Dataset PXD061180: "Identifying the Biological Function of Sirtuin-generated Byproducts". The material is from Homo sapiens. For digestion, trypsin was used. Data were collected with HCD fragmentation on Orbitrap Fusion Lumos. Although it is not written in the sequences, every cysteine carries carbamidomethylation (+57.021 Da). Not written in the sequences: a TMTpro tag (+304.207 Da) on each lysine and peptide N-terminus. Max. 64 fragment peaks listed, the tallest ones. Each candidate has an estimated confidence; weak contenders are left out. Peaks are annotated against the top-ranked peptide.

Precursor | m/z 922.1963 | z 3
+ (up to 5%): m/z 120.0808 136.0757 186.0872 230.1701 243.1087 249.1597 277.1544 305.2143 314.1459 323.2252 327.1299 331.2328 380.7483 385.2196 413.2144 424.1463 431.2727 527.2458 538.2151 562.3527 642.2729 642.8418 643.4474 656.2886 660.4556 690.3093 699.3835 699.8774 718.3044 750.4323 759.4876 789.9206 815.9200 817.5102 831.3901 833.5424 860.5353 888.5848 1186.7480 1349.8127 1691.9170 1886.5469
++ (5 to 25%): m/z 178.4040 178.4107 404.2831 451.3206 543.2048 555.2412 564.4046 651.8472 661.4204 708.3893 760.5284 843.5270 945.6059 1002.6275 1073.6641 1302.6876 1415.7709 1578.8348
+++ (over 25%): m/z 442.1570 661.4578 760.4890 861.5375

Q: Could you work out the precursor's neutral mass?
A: M = (m/z − 1.00728) × 3 = 2763.567 Da.

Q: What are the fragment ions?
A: 451.3206 [y1]; 564.4046 [y2]; 661.4578 [y3]; 331.2328 [y3++]; 760.5284 [y4]; 888.5848 [y5]; 945.6059 [y6]; 1002.6275 [y7]; 1073.6641 [y8]; 1186.7480 [y9]; 1349.8127 [y10]; 404.2831 [b1]; 562.3527 [b3]; 661.4204 [b4]; 760.4890 [b5]; 861.5375 [b6]; 1302.6876 [b10]; 1415.7709 [b11]; 1578.8348 [b12]; 1691.9170 [b13]; 643.4474 [y3-H2O]; 843.5270 [b6-H2O]; 833.5424 [a6]; 186.0872 [GQ internal]; 243.1087 [GGQ internal]; 249.1597 [IY-CO internal]; 277.1544 [IY internal]; 314.1459 [AGGQ internal]; 327.1299 [PDN internal]; 442.1570 [PDND internal]; 555.2412 [PDNDI internal]; 718.3044 [PDNDIY internal]; 136.0757 [Imm-Y]; 305.2143 [intact tag]

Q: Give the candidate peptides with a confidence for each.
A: VGTVVTPDNDIYIAGGQVPLK
Estimated confidence: 0.99
Next best: none close

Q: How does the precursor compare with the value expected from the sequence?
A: The m/z should be 922.1962 in theory, so the error is +0.1 ppm.

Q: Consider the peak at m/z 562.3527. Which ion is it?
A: m/z 562.3527 represents b3, namely the first 3 residues (VGT), charge 1+.

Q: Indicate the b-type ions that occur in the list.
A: b1, b3, b4, b5, b6, b10, b11, b12 and b13.